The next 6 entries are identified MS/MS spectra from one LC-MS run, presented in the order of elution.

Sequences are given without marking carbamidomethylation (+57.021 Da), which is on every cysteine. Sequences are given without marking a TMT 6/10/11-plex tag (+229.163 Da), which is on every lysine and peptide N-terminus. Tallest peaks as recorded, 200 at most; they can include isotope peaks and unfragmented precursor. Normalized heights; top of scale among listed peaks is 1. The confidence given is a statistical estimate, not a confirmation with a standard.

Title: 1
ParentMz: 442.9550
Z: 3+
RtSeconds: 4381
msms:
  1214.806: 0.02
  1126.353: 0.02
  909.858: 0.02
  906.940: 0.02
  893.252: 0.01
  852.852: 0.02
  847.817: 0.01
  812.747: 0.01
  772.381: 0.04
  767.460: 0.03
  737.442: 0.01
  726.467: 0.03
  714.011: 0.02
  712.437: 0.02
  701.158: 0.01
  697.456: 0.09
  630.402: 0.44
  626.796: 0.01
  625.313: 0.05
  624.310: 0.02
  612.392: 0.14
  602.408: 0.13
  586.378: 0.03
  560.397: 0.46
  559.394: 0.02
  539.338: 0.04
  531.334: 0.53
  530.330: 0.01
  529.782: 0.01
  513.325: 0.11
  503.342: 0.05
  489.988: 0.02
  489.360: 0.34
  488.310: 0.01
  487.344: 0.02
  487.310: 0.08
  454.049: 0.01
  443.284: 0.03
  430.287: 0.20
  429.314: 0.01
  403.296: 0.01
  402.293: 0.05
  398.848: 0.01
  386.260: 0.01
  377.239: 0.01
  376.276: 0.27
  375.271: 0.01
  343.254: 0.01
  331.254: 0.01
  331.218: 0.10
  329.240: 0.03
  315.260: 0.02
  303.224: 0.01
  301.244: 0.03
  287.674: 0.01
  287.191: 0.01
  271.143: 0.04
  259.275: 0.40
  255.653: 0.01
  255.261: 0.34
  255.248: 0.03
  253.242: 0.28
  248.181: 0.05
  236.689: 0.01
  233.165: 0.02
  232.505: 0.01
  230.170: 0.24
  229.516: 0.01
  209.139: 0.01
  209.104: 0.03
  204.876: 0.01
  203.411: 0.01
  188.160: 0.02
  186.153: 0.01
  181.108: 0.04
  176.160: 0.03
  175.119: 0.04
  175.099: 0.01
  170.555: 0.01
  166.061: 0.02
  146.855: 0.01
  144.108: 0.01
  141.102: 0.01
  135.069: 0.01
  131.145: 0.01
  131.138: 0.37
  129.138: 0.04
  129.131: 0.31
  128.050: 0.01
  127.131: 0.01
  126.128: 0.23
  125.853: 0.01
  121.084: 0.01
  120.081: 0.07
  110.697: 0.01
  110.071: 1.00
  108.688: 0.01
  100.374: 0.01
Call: TVTVHALK - 99%
Modifications: only the fixed ones
Taxon: Mytilus galloprovincialis
Neutral mass: 1325.843 Da
Annotated peaks: 110.071 -> imm H, 531.334 -> b3, 560.397 -> y3, 630.402 -> b4, 131.138 -> tag reporter, 489.360 -> y2, 129.131 -> tag reporter, 376.276 -> y1, 230.170 -> tag ion, 126.128 -> tag reporter, 430.287 -> b2, 612.392 -> b4-H2O, 602.408 -> a4, 513.325 -> b3-H2O, 331.218 -> b1, 697.456 -> y4, 402.293 -> a2, 503.342 -> a3, 181.108 -> internal-HA-CO, 129.138 -> tag reporter, 209.104 -> internal-HA, 767.460 -> b5, 131.145 -> tag reporter, 303.224 -> a1, 127.131 -> tag reporter, 403.296 -> a2 M+1

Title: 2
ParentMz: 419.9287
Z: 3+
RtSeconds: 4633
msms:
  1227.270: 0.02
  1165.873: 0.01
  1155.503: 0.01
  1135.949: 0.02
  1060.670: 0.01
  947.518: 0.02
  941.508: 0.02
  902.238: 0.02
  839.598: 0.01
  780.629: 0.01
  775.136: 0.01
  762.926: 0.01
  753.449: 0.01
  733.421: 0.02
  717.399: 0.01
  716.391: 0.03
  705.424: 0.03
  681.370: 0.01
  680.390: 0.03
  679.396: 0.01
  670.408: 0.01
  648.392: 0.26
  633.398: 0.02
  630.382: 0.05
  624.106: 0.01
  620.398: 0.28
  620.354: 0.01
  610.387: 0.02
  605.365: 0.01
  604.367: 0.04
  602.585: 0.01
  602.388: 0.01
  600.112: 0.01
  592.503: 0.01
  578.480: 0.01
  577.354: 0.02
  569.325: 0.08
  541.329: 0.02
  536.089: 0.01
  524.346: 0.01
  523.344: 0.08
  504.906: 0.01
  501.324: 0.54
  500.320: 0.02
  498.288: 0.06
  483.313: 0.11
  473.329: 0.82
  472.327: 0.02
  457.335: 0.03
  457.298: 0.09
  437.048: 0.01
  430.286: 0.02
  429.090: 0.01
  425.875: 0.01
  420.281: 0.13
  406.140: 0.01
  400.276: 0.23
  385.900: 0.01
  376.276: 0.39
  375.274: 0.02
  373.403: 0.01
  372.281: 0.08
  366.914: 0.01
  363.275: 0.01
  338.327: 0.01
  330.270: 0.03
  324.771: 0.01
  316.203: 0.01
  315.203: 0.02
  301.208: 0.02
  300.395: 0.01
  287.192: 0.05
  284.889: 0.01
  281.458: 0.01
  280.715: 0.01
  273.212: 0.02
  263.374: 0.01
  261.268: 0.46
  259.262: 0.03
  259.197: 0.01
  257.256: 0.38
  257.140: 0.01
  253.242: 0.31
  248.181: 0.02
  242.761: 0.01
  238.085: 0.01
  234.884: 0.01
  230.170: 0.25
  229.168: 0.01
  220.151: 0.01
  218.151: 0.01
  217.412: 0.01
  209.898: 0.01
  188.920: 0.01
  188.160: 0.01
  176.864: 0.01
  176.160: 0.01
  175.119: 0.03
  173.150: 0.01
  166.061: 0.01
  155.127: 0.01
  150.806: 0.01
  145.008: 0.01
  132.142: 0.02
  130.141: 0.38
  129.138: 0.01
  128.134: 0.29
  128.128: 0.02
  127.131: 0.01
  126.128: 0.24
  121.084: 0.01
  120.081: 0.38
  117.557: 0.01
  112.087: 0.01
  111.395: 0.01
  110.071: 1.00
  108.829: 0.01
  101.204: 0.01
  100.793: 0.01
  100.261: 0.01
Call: GLTFHPK - 95%
Modifications: only the fixed ones
Taxon: Mytilus galloprovincialis
Neutral mass: 1256.764 Da
Annotated peaks: 110.071 -> imm H, 473.329 -> y2, 501.324 -> b3, 376.276 -> y1, 120.081 -> imm F, 130.141 -> tag reporter, 128.134 -> tag reporter, 620.398 -> a4, 648.392 -> b4, 230.170 -> tag ion, 126.128 -> tag reporter, 400.276 -> b2, 483.313 -> b3-H2O, 372.281 -> a2, 287.192 -> b1, 630.382 -> b4-H2O, 610.387 -> y3, 128.128 -> tag reporter, 259.197 -> a1, 129.138 -> tag reporter, 121.084 -> imm F M+1, 127.131 -> tag reporter

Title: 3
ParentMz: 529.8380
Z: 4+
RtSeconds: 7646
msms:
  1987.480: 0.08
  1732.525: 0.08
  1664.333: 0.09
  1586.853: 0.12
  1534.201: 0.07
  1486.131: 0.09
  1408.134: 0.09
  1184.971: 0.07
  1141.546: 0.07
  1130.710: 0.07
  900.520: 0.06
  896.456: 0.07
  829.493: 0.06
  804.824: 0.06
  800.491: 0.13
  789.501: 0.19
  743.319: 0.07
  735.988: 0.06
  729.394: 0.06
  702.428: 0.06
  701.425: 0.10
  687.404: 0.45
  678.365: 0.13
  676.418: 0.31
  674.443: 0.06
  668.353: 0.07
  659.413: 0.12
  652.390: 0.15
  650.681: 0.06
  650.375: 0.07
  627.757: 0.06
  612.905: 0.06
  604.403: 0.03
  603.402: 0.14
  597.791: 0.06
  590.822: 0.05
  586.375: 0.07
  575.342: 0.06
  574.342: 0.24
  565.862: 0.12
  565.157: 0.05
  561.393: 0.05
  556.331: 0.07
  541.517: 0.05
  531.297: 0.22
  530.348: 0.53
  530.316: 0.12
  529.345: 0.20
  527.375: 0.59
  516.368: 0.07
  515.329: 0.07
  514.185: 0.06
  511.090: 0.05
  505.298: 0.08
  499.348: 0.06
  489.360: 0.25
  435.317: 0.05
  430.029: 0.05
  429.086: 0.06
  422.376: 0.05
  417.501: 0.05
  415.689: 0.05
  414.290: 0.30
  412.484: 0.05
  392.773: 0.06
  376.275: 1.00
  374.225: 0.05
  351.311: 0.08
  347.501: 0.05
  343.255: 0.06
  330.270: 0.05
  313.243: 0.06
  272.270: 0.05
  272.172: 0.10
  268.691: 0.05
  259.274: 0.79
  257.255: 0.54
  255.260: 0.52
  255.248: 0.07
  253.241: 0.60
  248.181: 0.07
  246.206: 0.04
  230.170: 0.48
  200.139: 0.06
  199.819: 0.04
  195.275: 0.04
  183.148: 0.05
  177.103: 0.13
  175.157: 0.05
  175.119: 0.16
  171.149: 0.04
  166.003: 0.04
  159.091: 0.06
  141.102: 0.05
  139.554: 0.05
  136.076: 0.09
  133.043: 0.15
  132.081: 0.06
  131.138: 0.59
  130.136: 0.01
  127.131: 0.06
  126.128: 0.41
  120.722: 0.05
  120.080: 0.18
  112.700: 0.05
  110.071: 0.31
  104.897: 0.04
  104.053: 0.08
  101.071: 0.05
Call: LKSELTVVNANIK - 90%
Modifications: only the fixed ones
Neutral mass: 2115.323 Da
Annotated peaks: 376.275 -> y1, 131.138 -> tag reporter, 230.170 -> tag ion, 126.128 -> tag reporter, 489.360 -> y2, 603.402 -> y3, 565.862 -> b6^2, 586.375 -> y3-NH3, 1130.710 -> b6, 674.443 -> y4, 343.255 -> b1, 127.131 -> tag reporter, 604.403 -> y3 M+1, 130.136 -> tag reporter

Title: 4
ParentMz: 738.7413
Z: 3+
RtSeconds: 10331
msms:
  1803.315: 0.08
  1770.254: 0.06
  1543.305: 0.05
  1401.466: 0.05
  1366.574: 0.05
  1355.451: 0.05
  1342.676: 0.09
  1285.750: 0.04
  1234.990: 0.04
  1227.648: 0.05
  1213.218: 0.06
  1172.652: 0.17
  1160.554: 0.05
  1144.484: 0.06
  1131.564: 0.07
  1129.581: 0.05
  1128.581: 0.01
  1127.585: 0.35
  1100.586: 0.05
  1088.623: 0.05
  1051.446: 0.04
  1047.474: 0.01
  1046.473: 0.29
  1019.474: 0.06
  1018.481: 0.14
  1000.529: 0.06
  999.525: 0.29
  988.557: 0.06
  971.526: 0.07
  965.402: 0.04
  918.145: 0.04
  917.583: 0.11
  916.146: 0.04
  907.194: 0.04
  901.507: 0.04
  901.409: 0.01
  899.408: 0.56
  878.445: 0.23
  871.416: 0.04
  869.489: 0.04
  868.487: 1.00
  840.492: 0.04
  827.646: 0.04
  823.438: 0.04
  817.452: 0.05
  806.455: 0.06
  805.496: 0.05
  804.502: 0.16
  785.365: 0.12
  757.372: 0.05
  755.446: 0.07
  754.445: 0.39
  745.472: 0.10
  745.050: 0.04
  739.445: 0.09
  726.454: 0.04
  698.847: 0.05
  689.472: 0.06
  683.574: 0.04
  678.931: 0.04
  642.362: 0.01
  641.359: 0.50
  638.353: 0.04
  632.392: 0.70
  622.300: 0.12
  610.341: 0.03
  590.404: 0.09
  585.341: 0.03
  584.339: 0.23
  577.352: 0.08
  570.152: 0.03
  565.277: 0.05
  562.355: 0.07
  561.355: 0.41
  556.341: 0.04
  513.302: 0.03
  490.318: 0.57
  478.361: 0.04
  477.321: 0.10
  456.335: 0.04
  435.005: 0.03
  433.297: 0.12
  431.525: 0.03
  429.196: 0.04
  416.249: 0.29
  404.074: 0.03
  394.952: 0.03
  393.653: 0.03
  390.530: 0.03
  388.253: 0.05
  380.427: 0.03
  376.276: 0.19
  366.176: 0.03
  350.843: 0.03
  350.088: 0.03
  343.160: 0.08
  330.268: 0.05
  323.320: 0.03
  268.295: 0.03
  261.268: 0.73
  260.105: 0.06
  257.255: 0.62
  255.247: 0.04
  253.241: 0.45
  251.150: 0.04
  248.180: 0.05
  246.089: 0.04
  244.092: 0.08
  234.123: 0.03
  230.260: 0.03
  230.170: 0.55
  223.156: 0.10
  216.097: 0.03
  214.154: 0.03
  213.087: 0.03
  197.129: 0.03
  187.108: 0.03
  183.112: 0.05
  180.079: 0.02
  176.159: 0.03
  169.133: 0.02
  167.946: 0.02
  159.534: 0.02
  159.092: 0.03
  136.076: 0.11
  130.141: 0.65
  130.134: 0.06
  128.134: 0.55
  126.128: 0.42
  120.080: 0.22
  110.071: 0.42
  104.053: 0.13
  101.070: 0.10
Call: WPAGLNMQVDQIAAGGK - 99%
Modifications: only the fixed ones
Taxon: Mytilus galloprovincialis
Neutral mass: 2213.202 Da
Annotated peaks: 868.487 -> b6, 632.392 -> y5, 130.141 -> tag reporter, 490.318 -> y3, 230.170 -> tag ion, 128.134 -> tag reporter, 641.359 -> b4, 126.128 -> tag reporter, 561.355 -> y4, 754.445 -> b5, 1127.585 -> b8, 416.249 -> b1, 999.525 -> b7, 584.339 -> b3, 376.276 -> y1, 104.053 -> imm M, 433.297 -> y2, 745.472 -> y6, 101.070 -> imm Q, 244.092 -> internal-DQ, 343.160 -> internal-QVD, 971.526 -> y8-NH3, 562.355 -> y4 M+1, 755.446 -> b5 M+1, 260.105 -> internal-MQ, 988.557 -> y8, 130.134 -> tag reporter, 1000.529 -> b7 M+1, 388.253 -> a1, 556.341 -> a3, 246.089 -> internal-NM, 726.454 -> a5, 840.492 -> a6, 869.489 -> b6 M+1, 513.302 -> b2, 159.092 -> imm W, 585.341 -> b3 M+1, 216.097 -> internal-DQ-CO, 642.362 -> b4 M+1, 1128.581 -> b8 M+1

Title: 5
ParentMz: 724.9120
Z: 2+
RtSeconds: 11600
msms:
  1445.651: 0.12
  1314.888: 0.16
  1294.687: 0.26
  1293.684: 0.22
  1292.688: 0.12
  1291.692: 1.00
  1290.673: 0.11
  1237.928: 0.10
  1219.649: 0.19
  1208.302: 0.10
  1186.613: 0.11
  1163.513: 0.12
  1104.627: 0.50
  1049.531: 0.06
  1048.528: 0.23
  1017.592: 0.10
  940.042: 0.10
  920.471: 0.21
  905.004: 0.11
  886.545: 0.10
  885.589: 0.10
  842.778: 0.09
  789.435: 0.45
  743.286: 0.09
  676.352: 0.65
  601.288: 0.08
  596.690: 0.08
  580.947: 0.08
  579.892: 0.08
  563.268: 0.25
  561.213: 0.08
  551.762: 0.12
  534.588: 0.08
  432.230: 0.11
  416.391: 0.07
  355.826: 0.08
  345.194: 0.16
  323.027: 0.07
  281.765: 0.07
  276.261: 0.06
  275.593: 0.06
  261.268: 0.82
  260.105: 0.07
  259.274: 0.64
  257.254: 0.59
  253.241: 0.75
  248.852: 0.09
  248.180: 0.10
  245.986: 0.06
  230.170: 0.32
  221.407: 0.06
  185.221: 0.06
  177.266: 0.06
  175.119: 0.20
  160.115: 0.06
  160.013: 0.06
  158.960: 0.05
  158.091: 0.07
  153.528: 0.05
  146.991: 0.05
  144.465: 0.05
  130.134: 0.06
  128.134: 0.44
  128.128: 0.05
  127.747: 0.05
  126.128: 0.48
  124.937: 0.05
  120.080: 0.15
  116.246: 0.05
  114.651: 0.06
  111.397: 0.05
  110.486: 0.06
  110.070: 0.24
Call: DSMLIMQLLR - 99%
Modifications: only the fixed ones
Taxon: Mytilus galloprovincialis
Neutral mass: 1447.809 Da
Annotated peaks: 676.352 -> b4, 1104.627 -> y9, 126.128 -> tag reporter, 789.435 -> b5, 128.134 -> tag reporter, 230.170 -> tag ion, 563.268 -> b3, 1048.528 -> b7, 920.471 -> b6, 175.119 -> y1, 345.194 -> b1, 432.230 -> b2, 1017.592 -> y8, 886.545 -> y7, 158.091 -> y1-NH3, 1049.531 -> b7 M+1, 130.134 -> tag reporter, 128.128 -> tag reporter

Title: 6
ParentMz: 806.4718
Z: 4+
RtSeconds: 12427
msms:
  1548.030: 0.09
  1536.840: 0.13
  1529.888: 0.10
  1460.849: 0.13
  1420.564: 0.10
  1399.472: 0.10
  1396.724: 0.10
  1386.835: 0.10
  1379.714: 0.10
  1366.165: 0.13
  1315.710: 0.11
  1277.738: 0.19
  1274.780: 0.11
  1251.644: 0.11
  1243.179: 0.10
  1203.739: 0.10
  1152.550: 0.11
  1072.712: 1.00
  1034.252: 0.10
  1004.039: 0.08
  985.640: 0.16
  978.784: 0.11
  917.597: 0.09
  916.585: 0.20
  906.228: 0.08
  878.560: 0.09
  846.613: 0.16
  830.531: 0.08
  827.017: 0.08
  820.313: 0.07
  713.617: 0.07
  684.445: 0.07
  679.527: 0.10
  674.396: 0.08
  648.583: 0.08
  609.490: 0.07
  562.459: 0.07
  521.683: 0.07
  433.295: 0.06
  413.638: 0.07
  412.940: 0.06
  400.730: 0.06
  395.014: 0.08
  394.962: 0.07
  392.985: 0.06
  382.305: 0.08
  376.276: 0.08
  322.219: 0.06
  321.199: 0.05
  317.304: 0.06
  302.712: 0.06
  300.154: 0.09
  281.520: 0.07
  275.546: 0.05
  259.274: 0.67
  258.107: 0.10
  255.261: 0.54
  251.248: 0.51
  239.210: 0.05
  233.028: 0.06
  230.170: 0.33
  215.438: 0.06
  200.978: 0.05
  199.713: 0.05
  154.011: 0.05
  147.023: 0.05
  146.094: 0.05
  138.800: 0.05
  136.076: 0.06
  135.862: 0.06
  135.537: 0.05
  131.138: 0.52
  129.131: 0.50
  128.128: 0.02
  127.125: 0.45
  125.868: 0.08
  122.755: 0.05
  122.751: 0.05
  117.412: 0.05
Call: GKLIDYEMQLLDAAMPELKK - 90%
Modifications: only the fixed ones
Taxon: Mytilus galloprovincialis
Neutral mass: 3221.858 Da
Annotated peaks: 1072.712 -> y5, 131.138 -> tag reporter, 129.131 -> tag reporter, 127.125 -> tag reporter, 230.170 -> tag ion, 1277.738 -> b7, 985.640 -> b5, 846.613 -> y3, 1536.840 -> b9, 1460.849 -> y9, 1274.780 -> y7, 258.107 -> internal-DAA, 1203.739 -> y6, 300.154 -> internal-LDA, 376.276 -> y1, 136.076 -> imm Y, 128.128 -> tag reporter

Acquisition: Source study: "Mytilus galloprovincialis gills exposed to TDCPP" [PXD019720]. Derived from Mytilus galloprovincialis. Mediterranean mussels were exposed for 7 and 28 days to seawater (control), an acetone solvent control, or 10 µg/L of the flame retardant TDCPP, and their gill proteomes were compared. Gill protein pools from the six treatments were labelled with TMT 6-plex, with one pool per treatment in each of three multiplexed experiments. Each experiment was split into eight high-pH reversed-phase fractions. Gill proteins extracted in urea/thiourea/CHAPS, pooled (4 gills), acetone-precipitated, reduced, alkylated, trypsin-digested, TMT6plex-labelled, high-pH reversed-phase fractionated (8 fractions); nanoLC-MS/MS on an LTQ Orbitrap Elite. Conditions of this sample: run type: fraction series; material: gills; mixed conditions: control, solvent control (acetone) and TDCPP 10 µg/L at 7 and 28 days; extract: high pH reversed-phase peptide fraction; fraction: fraction 7. Proteins were digested with trypsin. Acquired on LTQ Orbitrap Elite.